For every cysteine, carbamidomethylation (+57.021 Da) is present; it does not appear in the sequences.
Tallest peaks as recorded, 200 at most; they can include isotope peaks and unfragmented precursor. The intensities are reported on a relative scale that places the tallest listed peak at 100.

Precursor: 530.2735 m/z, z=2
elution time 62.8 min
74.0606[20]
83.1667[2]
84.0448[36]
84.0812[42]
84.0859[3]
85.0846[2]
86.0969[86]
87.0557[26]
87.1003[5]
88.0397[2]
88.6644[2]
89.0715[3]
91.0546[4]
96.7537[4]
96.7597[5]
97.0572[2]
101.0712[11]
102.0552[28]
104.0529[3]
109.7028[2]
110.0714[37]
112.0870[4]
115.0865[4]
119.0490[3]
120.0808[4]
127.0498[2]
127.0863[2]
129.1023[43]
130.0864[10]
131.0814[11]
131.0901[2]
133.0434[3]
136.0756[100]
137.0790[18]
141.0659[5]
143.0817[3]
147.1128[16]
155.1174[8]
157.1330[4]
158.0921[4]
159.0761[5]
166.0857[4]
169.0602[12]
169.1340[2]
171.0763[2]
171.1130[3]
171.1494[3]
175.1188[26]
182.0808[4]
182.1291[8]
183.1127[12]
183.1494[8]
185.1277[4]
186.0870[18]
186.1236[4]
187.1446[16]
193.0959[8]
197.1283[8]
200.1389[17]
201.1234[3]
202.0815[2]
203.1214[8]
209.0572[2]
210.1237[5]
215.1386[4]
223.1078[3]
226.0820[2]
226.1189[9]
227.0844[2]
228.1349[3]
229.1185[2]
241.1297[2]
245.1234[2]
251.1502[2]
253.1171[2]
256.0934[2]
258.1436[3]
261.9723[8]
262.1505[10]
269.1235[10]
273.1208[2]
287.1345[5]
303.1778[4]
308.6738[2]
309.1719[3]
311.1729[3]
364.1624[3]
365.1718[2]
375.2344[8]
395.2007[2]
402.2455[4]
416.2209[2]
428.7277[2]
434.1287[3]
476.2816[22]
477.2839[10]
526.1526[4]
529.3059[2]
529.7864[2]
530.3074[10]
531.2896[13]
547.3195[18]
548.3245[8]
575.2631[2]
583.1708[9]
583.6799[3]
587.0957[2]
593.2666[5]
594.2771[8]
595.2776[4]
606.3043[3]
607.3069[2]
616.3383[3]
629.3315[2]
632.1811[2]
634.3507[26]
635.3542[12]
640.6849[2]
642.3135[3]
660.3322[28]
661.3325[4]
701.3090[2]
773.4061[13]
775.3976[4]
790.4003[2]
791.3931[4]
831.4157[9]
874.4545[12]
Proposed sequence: ANTLEEVQR (99%)
Molecular formula: C43H74N14O17 | Monoisotopic mass: 1058.5356 Da | Precursor error: -3.0 ppm | Bonds covered: 6 of 8 | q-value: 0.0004 | Measured neutral mass: 1058.532 Da | Stretches of unproven order: A1-N2
Annotated peaks: 175.1188: y1 +R | 303.1778: y2 +Q | 402.2455: y3 +V | 660.3322: y5 +EE | 773.4061: y6 +L | 874.4545: y7 +T | 186.0870: b2 +AN | 287.1345: b3 +T | 642.3135: y5-H2O | 428.7277: y7-H2O++ | 169.0602: b2-NH3 | 269.1235: b3-H2O | 158.0921: a2 | 74.0606: immonium T | 84.0448: immonium E-H2O | 86.0969: immonium L/I | 87.0557: immonium N | 101.0712: immonium Q | 102.0552: immonium E | 112.0870: immonium R-NH3 | 87.1003: immonium L/I iso1 | 661.3325: y5 iso1

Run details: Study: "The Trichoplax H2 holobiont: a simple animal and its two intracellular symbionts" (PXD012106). The biological material was derived from Trichoplax sp. H2. Recorded for this sample: material: whole animals. Proteolysis was carried out with trypsin. Fragment spectra were generated by HCD and measured on Q Exactive.